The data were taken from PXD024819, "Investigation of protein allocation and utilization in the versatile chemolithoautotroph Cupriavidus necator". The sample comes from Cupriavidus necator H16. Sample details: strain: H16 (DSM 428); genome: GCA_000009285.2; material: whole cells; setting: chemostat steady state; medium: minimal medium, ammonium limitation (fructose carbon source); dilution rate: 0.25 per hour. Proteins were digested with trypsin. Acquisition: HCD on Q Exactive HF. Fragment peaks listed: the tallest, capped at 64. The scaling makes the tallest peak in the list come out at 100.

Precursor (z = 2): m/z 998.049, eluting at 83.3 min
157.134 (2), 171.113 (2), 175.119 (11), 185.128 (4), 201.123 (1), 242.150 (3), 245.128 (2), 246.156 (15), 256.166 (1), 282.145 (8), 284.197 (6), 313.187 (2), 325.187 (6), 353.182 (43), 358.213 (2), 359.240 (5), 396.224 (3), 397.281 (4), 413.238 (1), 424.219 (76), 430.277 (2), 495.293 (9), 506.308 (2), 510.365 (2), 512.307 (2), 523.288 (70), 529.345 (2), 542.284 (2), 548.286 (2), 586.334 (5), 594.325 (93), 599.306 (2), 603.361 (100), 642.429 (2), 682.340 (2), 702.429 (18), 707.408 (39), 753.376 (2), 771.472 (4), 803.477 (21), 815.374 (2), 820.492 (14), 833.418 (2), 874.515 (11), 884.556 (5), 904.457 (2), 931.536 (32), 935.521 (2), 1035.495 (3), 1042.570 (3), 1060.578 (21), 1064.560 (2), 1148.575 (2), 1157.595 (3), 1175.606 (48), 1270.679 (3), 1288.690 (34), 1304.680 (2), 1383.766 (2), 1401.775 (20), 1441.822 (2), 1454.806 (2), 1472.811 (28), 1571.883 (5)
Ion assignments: [(175.119, "y1 +R"), (246.156, "y2 +A"), (359.240, "y3 +I"), (506.308, "y4 +F"), (603.361, "y5 +P"), (702.429, "y6 +V"), (803.477, "y7 +T"), (874.515, "y8 +A"), (931.536, "y9 +G"), (1060.578, "y10 +E"), (1175.606, "y11 +D"), (1288.690, "y12 +L"), (1401.775, "y13 +L"), (1472.811, "y14 +A"), (1571.883, "y15 +V"), (282.145, "b3 +[-17.0265]-QVA"), (353.182, "b4 +A"), (424.219, "b5 +A"), (523.288, "b6 +V"), (594.325, "b7 +A"), (707.408, "b8 +L"), (820.492, "b9 +L"), (935.521, "b10 +D"), (1064.560, "b11 +E"), (586.334, "y5-NH3"), (1042.570, "y10-H2O"), (1157.595, "y11-H2O"), (1270.679, "y12-H2O"), (1383.766, "y13-H2O"), (1454.806, "y14-H2O"), (325.187, "a4"), (396.224, "a5"), (495.293, "a6"), (157.134, "int. AL-CO"), (171.113, "int. VA"), (185.128, "int. AL"), (201.123, "int. TV"), (242.150, "int. VAA"), (245.128, "int. PF"), (284.197, "int. VAL"), (313.187, "int. VAAA"), (358.213, "int. PFI"), (397.281, "int. VALL"), (413.238, "int. ALLD")]
First choice: [-17.0265]-QVAAAVALLDEGATVPFIAR 99%
Formula: C91H147N23O27
Explained intensity: 95%
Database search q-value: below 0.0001
Protein match: Transcriptional accessory protein (tex, Q0KBQ7)
Observed mass: 1994.083 Da
Order not fixed by the main ion series: Q1-A3